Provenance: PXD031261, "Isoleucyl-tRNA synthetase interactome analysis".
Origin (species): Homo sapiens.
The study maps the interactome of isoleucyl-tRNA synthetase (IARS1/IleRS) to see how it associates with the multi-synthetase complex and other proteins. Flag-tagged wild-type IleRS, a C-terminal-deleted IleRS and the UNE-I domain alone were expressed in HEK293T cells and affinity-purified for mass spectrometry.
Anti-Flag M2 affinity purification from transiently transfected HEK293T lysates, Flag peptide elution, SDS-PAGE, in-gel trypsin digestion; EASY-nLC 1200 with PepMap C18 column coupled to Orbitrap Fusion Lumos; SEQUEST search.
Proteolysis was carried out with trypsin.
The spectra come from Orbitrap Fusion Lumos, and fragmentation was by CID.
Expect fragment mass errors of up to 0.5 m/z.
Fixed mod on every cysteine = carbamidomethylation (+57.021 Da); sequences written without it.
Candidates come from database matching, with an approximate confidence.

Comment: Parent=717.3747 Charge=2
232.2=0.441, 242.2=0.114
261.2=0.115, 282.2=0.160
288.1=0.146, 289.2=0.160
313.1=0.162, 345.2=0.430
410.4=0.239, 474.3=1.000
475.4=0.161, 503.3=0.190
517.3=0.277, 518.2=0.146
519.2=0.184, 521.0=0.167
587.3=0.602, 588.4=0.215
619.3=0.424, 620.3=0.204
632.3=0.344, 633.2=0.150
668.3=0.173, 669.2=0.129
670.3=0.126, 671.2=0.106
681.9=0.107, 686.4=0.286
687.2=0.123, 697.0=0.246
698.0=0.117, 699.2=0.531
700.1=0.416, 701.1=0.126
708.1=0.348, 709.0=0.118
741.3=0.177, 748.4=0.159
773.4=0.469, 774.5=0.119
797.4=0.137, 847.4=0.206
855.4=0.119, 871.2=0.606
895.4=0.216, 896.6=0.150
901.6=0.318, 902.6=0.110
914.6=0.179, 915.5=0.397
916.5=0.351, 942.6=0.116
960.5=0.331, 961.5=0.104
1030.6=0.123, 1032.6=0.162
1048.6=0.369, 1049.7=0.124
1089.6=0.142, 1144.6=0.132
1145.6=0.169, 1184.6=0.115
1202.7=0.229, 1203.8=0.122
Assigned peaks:
mz,ion
232.2,y2
345.2,y3
474.3,y4
475.4,y4 isotope
587.3,y5
588.4,y5 isotope
632.3,y11 2+
681.9,y12 2+
686.4,y6
687.2,y6 isotope
708.1,prec-H2O 2+
748.4,b7
773.4,y7
774.5,y7 isotope
847.4,b8
901.6,y8
902.6,y8 isotope
960.5,b9
961.5,b9 isotope
1030.6,y9-H2O
1048.6,y9
1049.7,y9 isotope
1089.6,b10
1184.6,b11-H2O
1202.7,b11
1203.8,b11 isotope
Sequence: AVSQM(ox)QSVIELGR
Estimated confidence: 99%
Modified residues: oxidation on M5
Formula: C59H104N18O21S
Calculated monoisotopic mass: 1432.7344 Da
Error: +0.3 ppm
Share of listed intensity explained: 48%
Bond coverage: 10 of 12
Protein match: Isoleucine--tRNA ligase, cytoplasmic (IARS1, P41252)
Location: 821-833
Neutral mass: 1432.735 Da
Cleavage: one end was not made by the enzyme